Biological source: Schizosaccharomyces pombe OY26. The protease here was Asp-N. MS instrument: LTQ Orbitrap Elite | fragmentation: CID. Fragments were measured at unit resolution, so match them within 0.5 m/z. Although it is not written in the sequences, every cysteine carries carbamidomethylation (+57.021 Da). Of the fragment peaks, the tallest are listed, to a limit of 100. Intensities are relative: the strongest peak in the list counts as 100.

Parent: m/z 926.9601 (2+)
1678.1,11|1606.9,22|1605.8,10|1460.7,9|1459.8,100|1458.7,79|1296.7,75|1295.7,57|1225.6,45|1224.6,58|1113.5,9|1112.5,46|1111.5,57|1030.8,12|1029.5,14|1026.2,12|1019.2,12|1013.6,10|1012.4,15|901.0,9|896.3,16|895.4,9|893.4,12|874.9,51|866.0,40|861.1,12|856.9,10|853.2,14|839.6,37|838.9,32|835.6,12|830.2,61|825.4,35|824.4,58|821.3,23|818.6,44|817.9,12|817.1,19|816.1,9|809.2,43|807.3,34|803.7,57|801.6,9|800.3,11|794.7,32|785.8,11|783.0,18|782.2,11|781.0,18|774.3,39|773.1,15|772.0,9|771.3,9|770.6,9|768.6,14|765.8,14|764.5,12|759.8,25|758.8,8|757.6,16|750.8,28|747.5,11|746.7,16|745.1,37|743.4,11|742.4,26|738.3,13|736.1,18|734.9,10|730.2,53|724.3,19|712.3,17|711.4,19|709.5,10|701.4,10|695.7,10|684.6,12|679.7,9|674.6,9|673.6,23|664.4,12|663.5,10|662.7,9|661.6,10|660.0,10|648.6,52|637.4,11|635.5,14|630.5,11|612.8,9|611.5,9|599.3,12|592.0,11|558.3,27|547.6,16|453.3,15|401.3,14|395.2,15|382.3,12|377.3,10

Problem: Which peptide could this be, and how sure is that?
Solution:
1) DERYFISTVLAYFAAS 99%

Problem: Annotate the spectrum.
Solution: {"y4": 395.2, "b3": 401.3, "y5": 558.3, "b11++": 648.6, "b5": 711.4, "y7-H2O": 724.3, "b12++": 730.2, "y7": 742.4, "y7 iso1": 743.4, "b6-NH3": 807.3, "b6": 824.4, "b6 iso1": 825.4, "b14++": 838.9, "b7-H2O": 893.4, "b8": 1012.4, "y10": 1029.5, "b9": 1111.5, "b9 iso1": 1112.5, "b10": 1224.6, "b10 iso1": 1225.6, "b11": 1295.7, "b12": 1458.7, "b13": 1605.8}